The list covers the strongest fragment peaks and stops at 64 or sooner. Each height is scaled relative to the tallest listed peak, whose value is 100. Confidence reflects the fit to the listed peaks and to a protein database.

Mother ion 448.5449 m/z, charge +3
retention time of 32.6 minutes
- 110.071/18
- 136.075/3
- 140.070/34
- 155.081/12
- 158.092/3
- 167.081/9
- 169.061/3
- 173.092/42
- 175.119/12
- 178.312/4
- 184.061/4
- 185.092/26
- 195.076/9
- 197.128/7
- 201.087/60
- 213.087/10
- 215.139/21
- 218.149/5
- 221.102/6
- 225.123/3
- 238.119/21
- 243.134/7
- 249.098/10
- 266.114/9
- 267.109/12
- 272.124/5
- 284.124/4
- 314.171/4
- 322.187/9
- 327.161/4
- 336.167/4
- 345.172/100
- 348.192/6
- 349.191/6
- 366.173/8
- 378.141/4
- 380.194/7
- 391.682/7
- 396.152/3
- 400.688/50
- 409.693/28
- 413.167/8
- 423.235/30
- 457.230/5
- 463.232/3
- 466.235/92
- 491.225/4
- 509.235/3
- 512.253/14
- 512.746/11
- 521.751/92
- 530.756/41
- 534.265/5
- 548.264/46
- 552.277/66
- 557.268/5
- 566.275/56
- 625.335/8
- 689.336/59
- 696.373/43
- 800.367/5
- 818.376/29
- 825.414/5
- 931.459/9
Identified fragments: y1 at 175.119, y2 at 322.187, y3 at 423.235, y4 at 552.277, y5 at 689.336, y5²⁺ at 345.172, y6 at 818.376, y6²⁺ at 409.693, y7 at 931.459, y7²⁺ at 466.235, y8²⁺ at 530.756, y9²⁺ at 566.275, b2 at 213.087, b3 at 284.124, b4 at 413.167, y1-NH3 at 158.092, y4-H2O at 534.265, y5-H2O²⁺ at 336.167, y6-H2O at 800.367, y6-H2O²⁺ at 400.688, y7-H2O²⁺ at 457.230, y8-H2O²⁺ at 521.751, y9-H2O²⁺ at 557.268, b2-H2O at 195.076, b3-H2O at 266.114, a2 at 185.092, TA-H2O internal at 155.081, TA internal at 173.092, AE internal at 201.087, EL-CO internal at 215.139, EL-H2O internal at 225.123, EL internal at 243.134, EH-H2O internal at 249.098, EH internal at 267.109, AEL internal at 314.171, EHE-H2O internal at 378.141, LEH internal at 380.194, EHE internal at 396.152, ELEH internal at 509.235, immonium H at 110.071
Best hit: [Glu->pyro-Glu]-ETAELEHETFR
How sure: more likely than not, 70%
Neutral mass: 1342.613 Da

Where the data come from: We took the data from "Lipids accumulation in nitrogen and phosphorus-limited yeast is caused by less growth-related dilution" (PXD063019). The study covers Yarrowia lipolytica and Rhodotorula toruloides. Conditions of this sample: strain: IFO0880; material: cells; method: label-free data-dependent acquisition, Orbitrap Fusion Lumos. The peptides result from digestion with trypsin. Peptide fragmentation: HCD.